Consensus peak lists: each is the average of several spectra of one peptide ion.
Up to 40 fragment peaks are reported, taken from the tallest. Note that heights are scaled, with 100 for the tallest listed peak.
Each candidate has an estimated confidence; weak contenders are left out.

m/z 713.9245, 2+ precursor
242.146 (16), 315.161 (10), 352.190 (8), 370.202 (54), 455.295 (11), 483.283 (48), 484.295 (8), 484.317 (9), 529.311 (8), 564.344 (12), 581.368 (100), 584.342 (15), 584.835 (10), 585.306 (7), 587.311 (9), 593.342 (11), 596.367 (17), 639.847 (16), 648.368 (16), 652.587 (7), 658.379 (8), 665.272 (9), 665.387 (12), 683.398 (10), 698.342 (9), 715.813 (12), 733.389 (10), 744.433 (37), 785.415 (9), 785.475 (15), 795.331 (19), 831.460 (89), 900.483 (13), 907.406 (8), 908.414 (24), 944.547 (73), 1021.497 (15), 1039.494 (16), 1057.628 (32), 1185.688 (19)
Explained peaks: 242.146 b2; 352.190 b3-H2O; 370.202 b3; 455.295 a4; 483.283 b4; 484.295 b4 isotope; 484.317 y4; 529.311 y9²⁺; 564.344 y5-NH3; 581.368 y5; 584.342 y10-H2O²⁺; 584.835 y10-NH3²⁺; 593.342 y10²⁺; 596.367 b5; 648.368 y11-H2O²⁺; 665.387 b6-H2O; 683.398 b6; 744.433 y6; 831.460 y7; 944.547 y8; 1057.628 y9; 1185.688 y10
Hits:
1. IQQLLSYPPVLR 99%
Modifications: none; Theoretical neutral mass: 1425.8344 Da; Intensity explained: 74%; Cleavages seen: 7 of 11

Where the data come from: Material from Zea mays was analysed. Fragmentation type: CID.